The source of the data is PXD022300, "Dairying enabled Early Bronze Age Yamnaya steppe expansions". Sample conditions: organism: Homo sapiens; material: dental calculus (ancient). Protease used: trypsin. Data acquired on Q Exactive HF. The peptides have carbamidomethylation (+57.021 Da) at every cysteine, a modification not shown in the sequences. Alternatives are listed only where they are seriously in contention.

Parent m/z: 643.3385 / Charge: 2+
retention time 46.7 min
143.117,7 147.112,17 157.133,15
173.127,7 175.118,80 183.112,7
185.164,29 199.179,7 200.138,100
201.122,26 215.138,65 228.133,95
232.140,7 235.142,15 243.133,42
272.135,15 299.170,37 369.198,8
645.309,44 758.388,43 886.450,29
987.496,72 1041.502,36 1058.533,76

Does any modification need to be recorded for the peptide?
Modifications to report: none.

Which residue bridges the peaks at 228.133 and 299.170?
Subtraction gives 71.037, which matches the residue mass of alanine (A) (71.037).

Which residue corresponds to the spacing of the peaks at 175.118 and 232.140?
The residue mass of glycine (G) is 57.021, which matches the gap of 57.022.

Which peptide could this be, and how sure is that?
NLATQLFEHGR
P(correct): 0.99
Other contenders: n/a

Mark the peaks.
175.118	y1
232.140	y2
369.198	y3
645.309	y5
758.388	y6
886.450	y7
987.496	y8
1058.533	y9
228.133	b2
299.170	b3
1041.502	y9-NH3
200.138	a2